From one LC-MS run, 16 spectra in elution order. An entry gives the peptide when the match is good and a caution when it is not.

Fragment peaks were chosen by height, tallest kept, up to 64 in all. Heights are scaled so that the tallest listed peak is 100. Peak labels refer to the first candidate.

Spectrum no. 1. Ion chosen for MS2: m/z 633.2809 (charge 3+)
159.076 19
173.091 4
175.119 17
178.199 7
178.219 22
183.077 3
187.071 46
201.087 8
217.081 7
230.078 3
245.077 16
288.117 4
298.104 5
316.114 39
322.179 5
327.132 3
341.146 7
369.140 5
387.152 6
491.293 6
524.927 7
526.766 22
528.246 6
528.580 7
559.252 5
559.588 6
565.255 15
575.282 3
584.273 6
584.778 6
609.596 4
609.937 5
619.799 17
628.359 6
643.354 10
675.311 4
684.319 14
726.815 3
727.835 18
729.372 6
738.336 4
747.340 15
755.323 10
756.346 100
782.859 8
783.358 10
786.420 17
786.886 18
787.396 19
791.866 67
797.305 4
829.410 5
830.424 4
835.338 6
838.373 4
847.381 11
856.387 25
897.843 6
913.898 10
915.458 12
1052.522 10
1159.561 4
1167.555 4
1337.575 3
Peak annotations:
| m/z | ion |
|---|---|
| 159.076 | a2 |
| 173.091 | internal EA-CO |
| 175.119 | y1 |
| 183.077 | internal EA-H2O |
| 187.071 | b2 |
| 201.087 | internal EA |
| 217.081 | internal SE |
| 245.077 | internal DE |
| 288.117 | a3 |
| 298.104 | b3-H2O |
| 316.114 | b3 |
| 369.140 | b4-H2O |
| 387.152 | b4 |
| 491.293 | y4 |
| 526.766 | y9++ |
| 528.246 | y15+++ |
| 528.580 | y15+++ iso1 |
| 584.273 | y10++ |
| 584.778 | y10++ iso1 |
| 619.799 | y11++ |
| 628.359 | y5 |
| 675.311 | y12-H2O++ |
| 684.319 | y12++ |
| 727.835 | y13++ |
| 747.340 | y14-H2O++ |
| 756.346 | y14++ |
| 782.859 | y15-H2O++ |
| 783.358 | y15-NH3++ |
| 786.420 | y7 |
| 791.866 | y15++ |
| 847.381 | y16-H2O++ |
| 856.387 | y16++ |
| 913.898 | y17++ |
| 915.458 | y8 |
| 1052.522 | y9 |
| 1167.555 | y10 |
Top candidate: ADEAGSEADHEGTHSTKR - confident, 99%

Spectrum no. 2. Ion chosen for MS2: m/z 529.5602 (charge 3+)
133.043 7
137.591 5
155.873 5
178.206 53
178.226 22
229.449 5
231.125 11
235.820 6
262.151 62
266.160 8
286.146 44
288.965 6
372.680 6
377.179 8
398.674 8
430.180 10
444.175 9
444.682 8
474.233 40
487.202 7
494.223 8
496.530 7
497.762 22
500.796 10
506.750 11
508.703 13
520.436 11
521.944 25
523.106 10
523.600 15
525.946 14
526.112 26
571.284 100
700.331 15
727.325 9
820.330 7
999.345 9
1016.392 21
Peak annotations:
| m/z | ion |
|---|---|
| 133.043 | immonium C(cam) |
| 262.151 | y2 |
| 266.160 | b2 |
| 286.146 | y5++ |
| 377.179 | y3 |
| 444.175 | b6++ |
| 474.233 | y4 |
| 508.703 | b7++ |
| 571.284 | y5 |
| 700.331 | y6 |
| 727.325 | b5 |
| 1016.392 | b7 |
Top candidate: KHW(+31.99)NEC(+57.02)EPPDSR - fairly confident, 85%

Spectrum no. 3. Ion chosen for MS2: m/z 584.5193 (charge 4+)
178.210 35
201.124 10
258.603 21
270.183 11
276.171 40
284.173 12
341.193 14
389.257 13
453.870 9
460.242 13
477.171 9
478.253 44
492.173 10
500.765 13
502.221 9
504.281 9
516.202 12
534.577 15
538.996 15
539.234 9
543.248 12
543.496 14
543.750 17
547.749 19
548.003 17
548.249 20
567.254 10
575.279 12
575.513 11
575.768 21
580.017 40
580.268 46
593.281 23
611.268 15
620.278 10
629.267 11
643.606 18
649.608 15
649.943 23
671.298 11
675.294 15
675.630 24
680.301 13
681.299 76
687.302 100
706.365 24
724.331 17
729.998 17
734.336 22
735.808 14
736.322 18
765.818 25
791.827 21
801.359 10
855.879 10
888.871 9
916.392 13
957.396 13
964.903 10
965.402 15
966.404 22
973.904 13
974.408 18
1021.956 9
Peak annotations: none made
Top candidate: no reliable match

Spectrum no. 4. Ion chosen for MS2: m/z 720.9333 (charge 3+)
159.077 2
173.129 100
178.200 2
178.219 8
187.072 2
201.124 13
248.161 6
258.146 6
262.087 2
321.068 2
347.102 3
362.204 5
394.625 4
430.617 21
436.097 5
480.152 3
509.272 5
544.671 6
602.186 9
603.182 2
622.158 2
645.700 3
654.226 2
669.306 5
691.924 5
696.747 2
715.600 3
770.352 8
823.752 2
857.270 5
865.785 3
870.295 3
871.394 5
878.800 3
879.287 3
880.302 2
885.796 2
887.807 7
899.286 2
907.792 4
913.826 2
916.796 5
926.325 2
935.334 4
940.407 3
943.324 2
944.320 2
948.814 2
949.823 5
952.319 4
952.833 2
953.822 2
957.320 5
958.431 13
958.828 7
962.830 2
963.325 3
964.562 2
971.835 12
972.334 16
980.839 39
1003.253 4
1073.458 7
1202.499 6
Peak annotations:
| m/z | ion |
|---|---|
| 159.077 | internal GE-CO |
| 173.129 | a2 |
| 187.072 | internal GE |
| 201.124 | b2 |
| 248.161 | y2 |
| 258.146 | b3 |
| 262.087 | internal TC(+57.02) |
| 321.068 | internal C(+57.02)C(+57.02) |
| 347.102 | internal GEC(+57.02) |
| 362.204 | y3 |
| 509.272 | y4 |
| 654.226 | y16+++ |
| 669.306 | y5 |
| 691.924 | y17+++ |
| 770.352 | y6 |
| 871.394 | y7 |
| 878.800 | y14-H2O++ |
| 879.287 | y14-NH3++ |
| 887.807 | y14++ |
| 943.324 | y15-H2O++ |
| 952.319 | y15++ |
| 958.431 | y8 |
| 971.835 | y16-H2O++ |
| 972.334 | y16-NH3++ |
| 980.839 | y16++ |
| 1073.458 | y9 |
| 1202.499 | y10 |
Top candidate: SLGEC(+57.02)C(+57.02)DVEDSTTC(+57.02)FNTK with a calcium ion in place of two protons (+37.947 Da) (unlocalised) - fairly confident, 90%

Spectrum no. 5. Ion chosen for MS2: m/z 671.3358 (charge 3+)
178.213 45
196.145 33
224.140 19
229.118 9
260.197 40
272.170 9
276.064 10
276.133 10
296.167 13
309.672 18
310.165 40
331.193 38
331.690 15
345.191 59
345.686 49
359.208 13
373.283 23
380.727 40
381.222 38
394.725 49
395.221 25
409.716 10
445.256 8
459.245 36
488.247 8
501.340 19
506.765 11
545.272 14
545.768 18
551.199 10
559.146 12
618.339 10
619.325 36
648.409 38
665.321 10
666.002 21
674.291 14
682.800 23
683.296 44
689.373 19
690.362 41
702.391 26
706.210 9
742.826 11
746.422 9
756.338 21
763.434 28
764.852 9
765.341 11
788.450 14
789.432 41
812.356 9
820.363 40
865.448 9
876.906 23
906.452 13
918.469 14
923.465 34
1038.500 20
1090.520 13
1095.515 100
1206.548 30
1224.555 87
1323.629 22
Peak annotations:
| m/z | ion |
|---|---|
| 224.140 | b2-H2O |
| 229.118 | internal VE |
| 260.197 | y2 |
| 276.064 | internal DC(+57.02) |
| 276.133 | internal FQ |
| 309.672 | b5++ |
| 345.191 | b6++ |
| 373.283 | y3 |
| 394.725 | b7++ |
| 459.245 | b8++ |
| 501.340 | y4 |
| 545.272 | b10++ |
| 618.339 | b5 |
| 648.409 | y5 |
| 674.291 | b12-NH3++ |
| 682.800 | b12++ |
| 689.373 | b6 |
| 756.338 | b13++ |
| 763.434 | y6 |
| 788.450 | b7 |
| 820.363 | b14++ |
| 876.906 | b15++ |
| 906.452 | y7-NH3 |
| 923.465 | y7 |
| 1038.500 | y8 |
| 1095.515 | y9 |
| 1206.548 | y10-H2O |
| 1224.555 | y10 |
| 1323.629 | y11 |
Top candidate: QLKE(-18.01)HAVEGDC(+57.02)DFQLLK - fairly confident, 85%

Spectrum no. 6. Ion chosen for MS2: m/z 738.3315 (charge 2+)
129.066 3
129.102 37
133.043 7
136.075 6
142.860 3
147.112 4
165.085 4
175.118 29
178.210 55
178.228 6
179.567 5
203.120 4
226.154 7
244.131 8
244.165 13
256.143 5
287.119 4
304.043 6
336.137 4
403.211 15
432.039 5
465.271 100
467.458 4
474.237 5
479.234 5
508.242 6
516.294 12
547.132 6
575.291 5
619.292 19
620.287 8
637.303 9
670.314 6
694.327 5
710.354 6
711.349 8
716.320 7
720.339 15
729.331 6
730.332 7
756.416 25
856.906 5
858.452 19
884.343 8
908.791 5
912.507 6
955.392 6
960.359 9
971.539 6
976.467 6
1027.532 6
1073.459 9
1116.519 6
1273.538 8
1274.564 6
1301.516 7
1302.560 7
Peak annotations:
| m/z | ion |
|---|---|
| 133.043 | immonium C(cam) |
| 175.118 | y1 |
| 304.043 | b2 |
| 403.211 | y3 |
| 465.271 | y8++ |
| 516.294 | y4 |
| 547.132 | b4 |
| 729.331 | p-H2O++ |
| 756.416 | y6-NH3 |
| 912.507 | y8-NH3 |
| 960.359 | b8 |
| 1027.532 | y9-NH3 |
| 1073.459 | b9 |
Top candidate: C(+39.99)C(+57.02)QDGVTRLPMR - tentative, 40%

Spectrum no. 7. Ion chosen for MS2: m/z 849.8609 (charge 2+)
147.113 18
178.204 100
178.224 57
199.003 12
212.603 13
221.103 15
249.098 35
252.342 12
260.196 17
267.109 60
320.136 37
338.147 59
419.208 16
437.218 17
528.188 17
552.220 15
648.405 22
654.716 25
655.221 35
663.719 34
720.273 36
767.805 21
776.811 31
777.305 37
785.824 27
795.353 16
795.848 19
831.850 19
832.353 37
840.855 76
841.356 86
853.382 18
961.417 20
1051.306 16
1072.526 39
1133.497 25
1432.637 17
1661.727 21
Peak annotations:
| m/z | ion |
|---|---|
| 147.113 | y1 |
| 249.098 | b2-H2O |
| 260.196 | y2 |
| 267.109 | b2 |
| 320.136 | b3-H2O |
| 338.147 | b3 |
| 419.208 | b4-H2O |
| 437.218 | b4 |
| 648.405 | y5 |
| 654.716 | b11-H2O++ |
| 655.221 | b11-NH3++ |
| 663.719 | b11++ |
| 720.273 | b12++ |
| 767.805 | b13-H2O++ |
| 776.811 | b13++ |
| 840.855 | p-H2O++ |
| 841.356 | p-NH3++ |
| 961.417 | y7 |
| 1051.306 | b9 |
| 1432.637 | y12 |
Top candidate: EHAVEGDC(+57.02)DFQLLK with a calcium ion in place of two protons (+37.947 Da) (unlocalised) - fairly confident, 90%

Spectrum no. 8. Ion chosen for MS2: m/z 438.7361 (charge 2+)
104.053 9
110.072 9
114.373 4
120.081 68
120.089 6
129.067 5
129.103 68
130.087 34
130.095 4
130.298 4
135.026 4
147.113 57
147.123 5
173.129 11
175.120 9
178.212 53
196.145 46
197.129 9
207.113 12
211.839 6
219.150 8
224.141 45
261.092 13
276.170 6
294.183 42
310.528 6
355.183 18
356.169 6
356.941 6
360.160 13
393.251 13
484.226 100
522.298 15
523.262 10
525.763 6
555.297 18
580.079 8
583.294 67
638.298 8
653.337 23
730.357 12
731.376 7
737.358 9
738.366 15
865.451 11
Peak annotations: none made
Top candidate: not identified

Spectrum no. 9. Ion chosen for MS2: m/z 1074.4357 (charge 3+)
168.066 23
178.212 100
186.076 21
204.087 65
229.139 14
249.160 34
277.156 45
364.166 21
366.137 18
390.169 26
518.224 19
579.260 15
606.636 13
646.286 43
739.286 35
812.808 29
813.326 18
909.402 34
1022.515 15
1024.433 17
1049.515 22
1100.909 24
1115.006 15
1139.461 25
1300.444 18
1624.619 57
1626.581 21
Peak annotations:
| m/z | ion |
|---|---|
| 249.160 | a2 |
| 277.156 | b2 |
| 364.166 | y3 |
| 390.169 | internal PYE |
| 518.224 | internal PYEQ |
| 579.260 | y5 |
| 646.286 | internal PYEQGA |
| 739.286 | y6 |
| 812.808 | y14++ |
| 909.402 | y8 |
| 1024.433 | y9 |
| 1139.461 | y10 |
| 1624.619 | y14 |
Top candidate: LYVPYEQGAPC(+57.02)ASC(+57.02)PNNC(+57.02)DDGLC(+57.02)TNGC(+57.02)K picked at isotope +1 - fairly confident, 90%

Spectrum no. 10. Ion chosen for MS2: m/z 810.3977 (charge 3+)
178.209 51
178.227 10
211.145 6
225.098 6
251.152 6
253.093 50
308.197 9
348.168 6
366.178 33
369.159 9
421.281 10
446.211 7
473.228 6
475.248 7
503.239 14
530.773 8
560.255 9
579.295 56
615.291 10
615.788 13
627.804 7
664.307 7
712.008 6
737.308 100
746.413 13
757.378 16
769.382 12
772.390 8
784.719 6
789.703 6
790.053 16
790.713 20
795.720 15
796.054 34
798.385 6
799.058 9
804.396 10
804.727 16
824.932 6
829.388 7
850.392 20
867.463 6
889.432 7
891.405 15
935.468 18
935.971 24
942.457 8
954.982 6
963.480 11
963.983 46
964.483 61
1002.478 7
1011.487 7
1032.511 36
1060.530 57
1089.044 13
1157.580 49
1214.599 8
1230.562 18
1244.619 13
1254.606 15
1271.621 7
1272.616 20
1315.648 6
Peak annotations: none made
Top candidate: no confident match

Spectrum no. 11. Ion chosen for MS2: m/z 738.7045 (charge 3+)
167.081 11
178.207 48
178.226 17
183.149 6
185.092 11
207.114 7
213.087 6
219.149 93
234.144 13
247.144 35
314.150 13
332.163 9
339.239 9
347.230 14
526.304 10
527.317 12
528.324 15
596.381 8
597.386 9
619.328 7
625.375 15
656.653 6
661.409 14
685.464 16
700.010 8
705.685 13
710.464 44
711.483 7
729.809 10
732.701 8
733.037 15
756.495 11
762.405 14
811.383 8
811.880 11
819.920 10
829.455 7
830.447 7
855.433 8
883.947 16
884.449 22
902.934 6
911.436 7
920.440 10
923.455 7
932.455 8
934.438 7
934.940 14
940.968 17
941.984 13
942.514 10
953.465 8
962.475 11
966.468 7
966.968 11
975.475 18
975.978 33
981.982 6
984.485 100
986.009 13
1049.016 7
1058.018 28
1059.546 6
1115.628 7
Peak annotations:
| m/z | ion |
|---|---|
| 219.149 | a2 |
| 234.144 | y2 |
| 247.144 | b2 |
| 339.239 | internal PLK |
| 347.230 | y3 |
| 685.464 | y6 |
| 705.685 | y20+++ |
| 732.701 | p-H2O+++ |
| 733.037 | p-NH3+++ |
| 756.495 | y7 |
| 762.405 | y14++ |
| 819.920 | y15++ |
| 855.433 | y16++ |
| 883.947 | y17++ |
| 884.449 | y17++ iso1 |
| 932.455 | y18-NH3++ |
| 934.438 | b18++ |
| 934.940 | b18++ iso1 |
| 940.968 | y18++ |
| 975.475 | y19-H2O++ |
| 975.978 | y19-NH3++ |
| 981.982 | b19-H2O++ |
| 984.485 | y19++ |
| 1049.016 | y20-H2O++ |
| 1058.018 | y20++ |
Top candidate: VFSNGADLSGITEEAPLKLSK with a calcium ion in place of two protons (+37.947 Da) (unlocalised) - fairly confident, 90%

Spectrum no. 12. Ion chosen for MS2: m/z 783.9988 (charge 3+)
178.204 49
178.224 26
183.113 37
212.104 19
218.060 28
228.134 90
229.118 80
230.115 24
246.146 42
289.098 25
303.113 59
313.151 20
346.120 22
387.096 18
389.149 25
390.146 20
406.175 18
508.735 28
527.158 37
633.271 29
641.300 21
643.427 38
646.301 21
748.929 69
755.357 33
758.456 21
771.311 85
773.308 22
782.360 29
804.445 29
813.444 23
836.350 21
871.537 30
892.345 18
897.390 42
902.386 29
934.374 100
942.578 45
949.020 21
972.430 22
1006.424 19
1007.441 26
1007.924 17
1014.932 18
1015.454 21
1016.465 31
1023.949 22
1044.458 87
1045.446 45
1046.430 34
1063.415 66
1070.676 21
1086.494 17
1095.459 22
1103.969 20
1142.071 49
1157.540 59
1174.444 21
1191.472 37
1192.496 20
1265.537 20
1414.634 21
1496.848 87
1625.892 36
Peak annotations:
| m/z | ion |
|---|---|
| 228.134 | y2-H2O |
| 229.118 | y2-NH3 |
| 246.146 | y2 |
| 303.113 | b3 |
| 346.120 | internal QGC(+57.02) |
| 389.149 | y3-NH3 |
| 390.146 | internal C(+57.02)TQ |
| 406.175 | y3 |
| 782.360 | b7 |
| 897.390 | b8 |
| 1016.465 | a9 |
| 1044.458 | b9 |
| 1095.459 | y18-H2O++ |
| 1157.540 | b10 |
Top candidate: AAC(+57.02)TQLHDFLQEYGTQGC(+57.02)QV with an aluminium ion in place of three protons (+23.958 Da); the site is not settled - tentative, 40%

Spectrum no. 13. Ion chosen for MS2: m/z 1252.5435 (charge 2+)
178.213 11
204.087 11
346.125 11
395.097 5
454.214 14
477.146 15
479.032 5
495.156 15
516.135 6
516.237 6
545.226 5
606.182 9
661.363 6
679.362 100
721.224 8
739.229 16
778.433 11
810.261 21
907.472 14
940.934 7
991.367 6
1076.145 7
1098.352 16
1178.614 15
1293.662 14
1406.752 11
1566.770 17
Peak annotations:
| m/z | ion |
|---|---|
| 346.125 | internal TED |
| 454.214 | y3 |
| 477.146 | b4-H2O |
| 495.156 | b4 |
| 606.182 | b5-H2O |
| 679.362 | y5 |
| 721.224 | b6-H2O |
| 739.229 | b6 |
| 778.433 | y6 |
| 810.261 | b7 |
| 907.472 | y7 |
| 940.934 | y16++ |
| 1098.352 | b9 |
| 1178.614 | y10 |
| 1293.662 | y11 |
| 1406.752 | y12 |
| 1566.770 | y13 |
Top candidate: C(+39.99)SYTEDAQC(+57.02)IDGTIEVPKC(+57.02)FK - leaning, 70%

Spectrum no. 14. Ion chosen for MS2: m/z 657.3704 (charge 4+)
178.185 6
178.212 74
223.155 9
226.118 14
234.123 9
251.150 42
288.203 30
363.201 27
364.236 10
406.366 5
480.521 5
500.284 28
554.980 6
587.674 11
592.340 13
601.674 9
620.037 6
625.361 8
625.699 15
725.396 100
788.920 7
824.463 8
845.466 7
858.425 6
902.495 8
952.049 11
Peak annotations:
| m/z | ion |
|---|---|
| 223.155 | a2 |
| 226.118 | internal PQ |
| 251.150 | b2 |
| 288.203 | y2 |
| 363.201 | y6++ |
| 364.236 | b3 |
| 500.284 | y4 |
| 601.674 | b16+++ |
| 725.396 | y6 |
| 788.920 | b14++ |
| 824.463 | y7 |
| 845.466 | b15++ |
Top candidate: LHLEGN(+0.98)KLQELGKDLLVPQPDLR - leaning, 65%; LHLEGNKLQ(+0.98)ELGKDLLVPQPDLR - doubtful, 10%
Localization is not certain.

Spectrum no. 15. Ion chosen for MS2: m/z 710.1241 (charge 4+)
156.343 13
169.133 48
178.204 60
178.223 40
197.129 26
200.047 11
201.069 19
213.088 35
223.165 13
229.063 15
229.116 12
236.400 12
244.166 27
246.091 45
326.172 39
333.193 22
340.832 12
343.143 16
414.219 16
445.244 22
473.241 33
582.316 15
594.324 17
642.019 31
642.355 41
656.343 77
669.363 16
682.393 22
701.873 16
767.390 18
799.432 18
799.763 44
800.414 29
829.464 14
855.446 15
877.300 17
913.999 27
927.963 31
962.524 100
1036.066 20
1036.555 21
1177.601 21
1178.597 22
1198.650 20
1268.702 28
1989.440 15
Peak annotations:
| m/z | ion |
|---|---|
| 229.063 | b2-NH3 |
| 246.091 | b2 |
| 326.172 | internal PDL |
| 333.193 | y2 |
| 343.143 | b3 |
| 473.241 | internal PDLF |
| 642.019 | y16+++ |
| 642.355 | y16+++ iso1 |
| 656.343 | y5 |
| 669.363 | internal PVPDLF |
| 767.390 | b7 |
| 799.432 | y20+++ |
| 799.763 | y20+++ iso1 |
| 913.999 | y15++ |
| 962.524 | y16++ |
| 1036.066 | y17++ |
| 1198.650 | y20++ |
Top candidate: MNPVPDLFPPN(+0.98)FKSQLQKVPPEWK - leaning, 65%; MNPVPDLFPPNFKSQLQ(+0.98)KVPPEWK - doubtful, 10%; MNPVPDLFPPNFKSQ(+0.98)LQKVPPEWK - doubtful, 10%
Localization is not certain.

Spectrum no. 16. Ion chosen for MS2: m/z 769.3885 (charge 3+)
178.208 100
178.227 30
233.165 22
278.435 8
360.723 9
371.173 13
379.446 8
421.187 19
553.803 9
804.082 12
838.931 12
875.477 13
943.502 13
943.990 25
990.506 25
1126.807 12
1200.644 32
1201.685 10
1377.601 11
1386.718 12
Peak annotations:
| m/z | ion |
|---|---|
| 233.165 | a2 |
| 371.173 | internal IC(+57.02)P |
| 421.187 | b3 |
| 875.477 | y7 |
| 990.506 | y8 |
| 1200.644 | y10 |
| 1386.718 | y11 |
Top candidate: FIC(+57.02)PLTGMWPIN(+0.98)TLKC(+57.02)TPR - fairly confident, 90%

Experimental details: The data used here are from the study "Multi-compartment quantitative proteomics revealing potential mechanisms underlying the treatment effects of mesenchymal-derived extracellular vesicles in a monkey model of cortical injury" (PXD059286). The sample comes from Macaca mulatta. Conditions of this sample: material: depleted plasma; health: cortical injury of primary motor cortex; time: 14 days after injury (before second infusion). Enzyme: trypsin. Data were collected with HCD fragmentation on Orbitrap Fusion Lumos.